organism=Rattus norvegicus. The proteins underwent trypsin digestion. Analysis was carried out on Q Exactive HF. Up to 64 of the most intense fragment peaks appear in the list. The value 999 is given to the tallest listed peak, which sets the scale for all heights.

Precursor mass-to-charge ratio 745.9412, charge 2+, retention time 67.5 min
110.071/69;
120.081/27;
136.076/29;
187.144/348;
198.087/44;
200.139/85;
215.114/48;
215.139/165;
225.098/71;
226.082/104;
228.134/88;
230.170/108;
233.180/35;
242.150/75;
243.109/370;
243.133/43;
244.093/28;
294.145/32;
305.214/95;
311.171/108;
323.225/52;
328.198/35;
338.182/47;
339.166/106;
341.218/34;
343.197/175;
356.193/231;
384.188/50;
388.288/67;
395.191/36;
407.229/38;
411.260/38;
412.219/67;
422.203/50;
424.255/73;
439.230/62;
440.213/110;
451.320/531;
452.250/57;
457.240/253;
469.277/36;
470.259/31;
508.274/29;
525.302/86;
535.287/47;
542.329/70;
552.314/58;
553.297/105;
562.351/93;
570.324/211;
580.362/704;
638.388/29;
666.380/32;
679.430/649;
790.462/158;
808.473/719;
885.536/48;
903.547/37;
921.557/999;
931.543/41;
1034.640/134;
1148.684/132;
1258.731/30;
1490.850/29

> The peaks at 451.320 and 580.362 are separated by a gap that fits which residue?
It works out to 129.042, which fits glutamate (E) (residue mass 129.043).

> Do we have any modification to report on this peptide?
Yes, this peptide carries a TMTpro tag on K10.

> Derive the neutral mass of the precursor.
1489.868 Da, calculated as (m/z − 1.00728) × 2.

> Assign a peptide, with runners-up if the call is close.
  TLQNILEVEK(tmtpro)	very high

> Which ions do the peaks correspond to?
- 451.320: y1
- 580.362: y2
- 679.430: y3
- 808.473: y4
- 921.557: y5
- 1034.640: y6
- 1148.684: y7
- 215.139: b2
- 343.197: b3
- 457.240: b4
- 570.324: b5
- 562.351: y2-18
- 790.462: y4-18
- 903.547: y5-18
- 1258.731: y8-18
- 439.230: b4-18
- 440.213: b4-17
- 552.314: b5-18
- 553.297: b5-17
- 666.380: b6-17
- 187.144: a2
- 542.329: a5
- 200.139: int. NI-28
- 215.114: int. QN-28
- 228.134: int. NI
- 242.150: int. LQ
- 243.109: int. QN
- 243.133: int. LE
- 341.218: int. NIL
- 356.193: int. LQN
- 469.277: int. LQNI
- 470.259: int. NILE
- 305.214: whole tag

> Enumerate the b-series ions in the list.
b2, b3, b4 and b5.

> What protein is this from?
Glycolipid transfer protein (GLTP, B0BNM9), residues 69 to 78.